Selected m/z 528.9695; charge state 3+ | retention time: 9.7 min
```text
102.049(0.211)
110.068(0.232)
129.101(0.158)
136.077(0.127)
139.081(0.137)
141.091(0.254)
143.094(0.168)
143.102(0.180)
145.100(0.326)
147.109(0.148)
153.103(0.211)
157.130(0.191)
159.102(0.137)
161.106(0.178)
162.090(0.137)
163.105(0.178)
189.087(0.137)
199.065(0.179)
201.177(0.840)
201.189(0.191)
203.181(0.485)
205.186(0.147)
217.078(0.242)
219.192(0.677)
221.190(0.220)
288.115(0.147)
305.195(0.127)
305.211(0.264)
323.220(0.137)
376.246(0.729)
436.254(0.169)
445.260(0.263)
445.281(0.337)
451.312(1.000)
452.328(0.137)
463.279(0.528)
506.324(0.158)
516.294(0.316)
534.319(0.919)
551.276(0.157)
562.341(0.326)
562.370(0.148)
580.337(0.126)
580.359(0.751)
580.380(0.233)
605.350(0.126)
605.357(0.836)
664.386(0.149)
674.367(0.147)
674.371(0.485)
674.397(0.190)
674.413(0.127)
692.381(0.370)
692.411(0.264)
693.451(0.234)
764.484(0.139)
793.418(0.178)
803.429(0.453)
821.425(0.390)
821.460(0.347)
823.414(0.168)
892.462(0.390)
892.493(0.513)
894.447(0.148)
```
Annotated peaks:
288.115 → int ASE
305.211 → cleaved tag
376.246 → b1
445.260 → b2-H2O
451.312 → y1
463.279 → b2
506.324 → a3
534.319 → b3
562.341 → y2-H2O
580.359 → y2
605.357 → b4
664.386 → a5
674.371 → b5-H2O
692.381 → b5
693.451 → y3
764.484 → y4
803.429 → b6-H2O
821.425 → b6
892.462 → b7
Interpretation: [iTRAQ8plex]-ASAASEAIEK[iTRAQ8plex], probability 99%
Chemical formula: C54[13C]14H117N17[15N]2O23
Calculated mass: 1583.8980 Da
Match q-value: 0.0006
Measured neutral mass: 1583.887 Da

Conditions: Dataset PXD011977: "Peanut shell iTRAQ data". Biological source: Arachis hypogaea. Sample details: run type: fraction series; material: shell; extract: high-pH reversed-phase peptide fraction; itraq channels: mixed treatment conditions. Digest: trypsin. These spectra were measured on TripleTOF 5600.